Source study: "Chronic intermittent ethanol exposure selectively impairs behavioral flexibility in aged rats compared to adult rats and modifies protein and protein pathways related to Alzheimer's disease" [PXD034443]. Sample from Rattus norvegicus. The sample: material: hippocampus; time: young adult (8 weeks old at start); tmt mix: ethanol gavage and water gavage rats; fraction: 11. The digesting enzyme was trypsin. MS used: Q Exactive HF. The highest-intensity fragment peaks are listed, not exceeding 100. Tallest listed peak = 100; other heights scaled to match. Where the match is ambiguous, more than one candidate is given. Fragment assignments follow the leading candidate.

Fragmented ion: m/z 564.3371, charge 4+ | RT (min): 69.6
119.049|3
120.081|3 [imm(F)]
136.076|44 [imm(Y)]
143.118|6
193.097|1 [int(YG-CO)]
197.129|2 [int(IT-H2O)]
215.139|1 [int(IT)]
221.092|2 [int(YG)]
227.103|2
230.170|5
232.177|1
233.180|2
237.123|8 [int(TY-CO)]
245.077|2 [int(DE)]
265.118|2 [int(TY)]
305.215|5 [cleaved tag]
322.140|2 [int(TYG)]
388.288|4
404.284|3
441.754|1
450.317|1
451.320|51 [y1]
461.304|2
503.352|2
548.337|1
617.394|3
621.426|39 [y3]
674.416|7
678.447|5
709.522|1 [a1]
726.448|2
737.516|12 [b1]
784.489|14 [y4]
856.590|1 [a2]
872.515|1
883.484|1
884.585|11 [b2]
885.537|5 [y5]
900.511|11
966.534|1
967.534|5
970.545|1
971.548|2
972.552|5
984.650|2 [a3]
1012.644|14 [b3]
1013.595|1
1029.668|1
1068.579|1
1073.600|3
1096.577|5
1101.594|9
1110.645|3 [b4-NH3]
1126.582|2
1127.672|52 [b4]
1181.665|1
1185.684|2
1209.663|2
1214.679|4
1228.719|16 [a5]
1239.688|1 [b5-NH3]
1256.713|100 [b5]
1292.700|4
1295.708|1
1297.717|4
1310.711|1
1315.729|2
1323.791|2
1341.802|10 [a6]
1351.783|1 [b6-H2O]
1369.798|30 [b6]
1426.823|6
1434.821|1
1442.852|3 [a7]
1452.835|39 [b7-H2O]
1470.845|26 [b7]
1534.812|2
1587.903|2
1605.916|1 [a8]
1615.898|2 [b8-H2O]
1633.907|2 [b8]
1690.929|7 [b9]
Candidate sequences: {"[TMTpro]-K[TMTpro]FQDEITYGLK[TMTpro]": 0.99}
Modified residues: a TMTpro tag on the N-terminus, a TMTpro tag on K1 and a TMTpro tag on K11
Elemental formula: C86[13C]21H171N17[15N]6O28
Precursor error: +0.1 ppm
Matched intensity: 79%
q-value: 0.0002